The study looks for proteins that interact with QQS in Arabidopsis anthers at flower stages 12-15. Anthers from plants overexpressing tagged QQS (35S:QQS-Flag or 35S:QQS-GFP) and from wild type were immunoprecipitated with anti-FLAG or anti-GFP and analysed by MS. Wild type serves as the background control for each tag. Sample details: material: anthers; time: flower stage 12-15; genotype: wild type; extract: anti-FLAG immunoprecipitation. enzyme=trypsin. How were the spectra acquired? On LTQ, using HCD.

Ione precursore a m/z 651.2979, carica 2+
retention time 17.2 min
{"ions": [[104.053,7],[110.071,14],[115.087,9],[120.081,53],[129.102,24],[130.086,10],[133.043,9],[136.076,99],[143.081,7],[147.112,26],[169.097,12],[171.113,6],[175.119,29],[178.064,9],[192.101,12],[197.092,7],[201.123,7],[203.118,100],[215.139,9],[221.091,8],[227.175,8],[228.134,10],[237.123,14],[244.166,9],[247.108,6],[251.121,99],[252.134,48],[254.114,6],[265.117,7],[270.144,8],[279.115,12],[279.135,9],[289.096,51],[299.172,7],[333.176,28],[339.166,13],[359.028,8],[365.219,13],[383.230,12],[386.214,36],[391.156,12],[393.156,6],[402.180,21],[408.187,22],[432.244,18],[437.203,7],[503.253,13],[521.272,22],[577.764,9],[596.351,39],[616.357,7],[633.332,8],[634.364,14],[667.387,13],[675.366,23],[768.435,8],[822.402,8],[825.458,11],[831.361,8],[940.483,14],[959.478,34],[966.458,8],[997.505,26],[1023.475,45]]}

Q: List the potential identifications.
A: FMGGSM[Oxidation]GSVVGEK (0.99)

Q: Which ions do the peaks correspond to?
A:
147.112,y_1
333.176,y_3
432.244,y_4
675.366,y_7
822.402,y_8
966.458,y_10
1023.475,y_11
577.764,y_12++
279.115,b_2
393.156,b_4
129.102,y_1-H2O
130.086,y_1-NH3
959.478,y_11-CH4SO
251.121,a_2
104.053,imm(M)
120.081,imm(F)

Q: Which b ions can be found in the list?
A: b2 and b4.

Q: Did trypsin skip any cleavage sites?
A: No site was missed.